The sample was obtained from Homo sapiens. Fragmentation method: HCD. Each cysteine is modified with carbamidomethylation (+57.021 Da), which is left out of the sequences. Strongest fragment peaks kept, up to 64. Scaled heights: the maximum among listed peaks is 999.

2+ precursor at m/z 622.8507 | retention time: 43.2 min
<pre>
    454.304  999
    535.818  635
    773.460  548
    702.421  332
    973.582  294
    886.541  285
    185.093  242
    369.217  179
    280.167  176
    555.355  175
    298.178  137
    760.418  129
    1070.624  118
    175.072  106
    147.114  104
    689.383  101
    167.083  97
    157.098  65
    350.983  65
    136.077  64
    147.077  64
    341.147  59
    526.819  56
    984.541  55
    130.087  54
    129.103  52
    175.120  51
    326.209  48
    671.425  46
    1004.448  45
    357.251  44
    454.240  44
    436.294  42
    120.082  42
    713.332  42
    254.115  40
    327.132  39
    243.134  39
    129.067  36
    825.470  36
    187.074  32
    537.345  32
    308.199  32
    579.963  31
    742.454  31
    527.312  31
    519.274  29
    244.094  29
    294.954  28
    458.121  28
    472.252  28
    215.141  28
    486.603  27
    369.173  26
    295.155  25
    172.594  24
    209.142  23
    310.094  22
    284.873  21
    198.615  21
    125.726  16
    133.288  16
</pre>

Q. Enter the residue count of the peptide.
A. It contains 12 residues.

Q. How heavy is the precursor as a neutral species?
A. 1243.687 Da. Working: subtract the proton mass 1.00728 from the m/z, then multiply by 2.

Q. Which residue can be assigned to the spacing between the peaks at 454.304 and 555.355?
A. It works out to 101.051, which fits threonine (T) (residue mass 101.048).

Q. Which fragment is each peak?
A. 120.082 (imm. F); 129.103 (y1-H2O); 130.087 (y1-NH3); 147.077 (a2); 147.114 (y1); 157.098 (internal SP-CO); 167.083 (internal SP-H2O); 175.072 (b2); 185.093 (internal SP); 254.115 (b3-H2O); 280.167 (internal PSL-H2O); 298.178 (internal PSL); 308.199 (internal PPI); 341.147 (b4-H2O); 357.251 (y3); 369.217 (internal PSLA); 436.294 (y4-H2O); 454.304 (y4); 526.819 (y10-H2O++); 527.312 (y10-NH3++); 535.818 (y10++); 537.345 (y5-H2O); 555.355 (y5); 702.421 (y6); 773.460 (y7); 886.541 (y8); 973.582 (y9); 1070.624 (y10)

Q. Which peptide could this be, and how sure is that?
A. SSPSLAFTPPIK
Match probability: 99%
Alternatives: -

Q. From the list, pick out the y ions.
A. y1, y3, y4, y5, y6, y7, y8, y9 and y10.

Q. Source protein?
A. Nucleoporin NUP35 (NUP35, Q8NFH5), residues 258 to 269.